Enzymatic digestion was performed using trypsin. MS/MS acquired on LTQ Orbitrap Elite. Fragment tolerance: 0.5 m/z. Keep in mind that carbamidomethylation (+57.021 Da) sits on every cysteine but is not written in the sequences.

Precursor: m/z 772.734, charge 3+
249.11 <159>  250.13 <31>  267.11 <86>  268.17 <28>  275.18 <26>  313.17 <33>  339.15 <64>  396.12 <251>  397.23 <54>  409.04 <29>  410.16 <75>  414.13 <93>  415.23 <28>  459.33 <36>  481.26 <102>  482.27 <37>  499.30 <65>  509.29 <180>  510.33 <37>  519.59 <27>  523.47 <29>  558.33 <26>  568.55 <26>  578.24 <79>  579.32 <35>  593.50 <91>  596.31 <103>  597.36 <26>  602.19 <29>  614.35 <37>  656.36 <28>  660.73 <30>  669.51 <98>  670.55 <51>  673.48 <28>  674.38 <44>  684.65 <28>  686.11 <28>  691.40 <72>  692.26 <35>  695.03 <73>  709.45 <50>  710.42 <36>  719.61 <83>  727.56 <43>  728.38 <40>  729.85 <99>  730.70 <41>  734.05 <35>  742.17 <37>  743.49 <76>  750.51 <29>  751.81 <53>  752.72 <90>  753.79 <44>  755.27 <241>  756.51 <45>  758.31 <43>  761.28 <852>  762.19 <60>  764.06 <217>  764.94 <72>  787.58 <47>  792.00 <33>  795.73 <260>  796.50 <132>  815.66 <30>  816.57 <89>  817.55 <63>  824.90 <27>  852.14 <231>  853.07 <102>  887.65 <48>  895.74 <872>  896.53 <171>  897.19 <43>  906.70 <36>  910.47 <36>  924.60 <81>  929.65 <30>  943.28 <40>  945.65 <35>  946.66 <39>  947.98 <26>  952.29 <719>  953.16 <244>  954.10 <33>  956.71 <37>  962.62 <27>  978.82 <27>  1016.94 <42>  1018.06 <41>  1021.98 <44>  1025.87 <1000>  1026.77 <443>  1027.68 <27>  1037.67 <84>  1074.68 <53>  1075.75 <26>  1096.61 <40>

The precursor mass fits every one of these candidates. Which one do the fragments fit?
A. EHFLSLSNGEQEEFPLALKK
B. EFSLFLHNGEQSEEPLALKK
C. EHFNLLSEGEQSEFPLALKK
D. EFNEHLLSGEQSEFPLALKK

Option A: EHFLSLSNGEQEEFPLALKK. Matches among the b and y ions: 23 for A, 7 for B, 16 for C and 12 for D.

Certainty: high
Fragment matches: y2 +KK (275.18), y4 +AL (459.33), y6 +PL (669.51), y7 +F (816.57), y8 +E (945.65), y9 +E (1074.68), y14^2 (795.73), y15^2 +L (852.14), y16^2 +S (895.74), y17^2 +L (952.29), y18^2 +F (1025.87), y19^3 +H (729.85), b2 +EH (267.11), b3 +F (414.13), b5 +LS (614.35), b2-H2O (249.11), b4-H2O (509.29), b5-H2O (596.31), b3 M+1 (415.23), b4-H2O M+1 (510.33), b5-H2O M+1 (597.36), y6 M+1 (670.55), y9 M+1 (1075.75)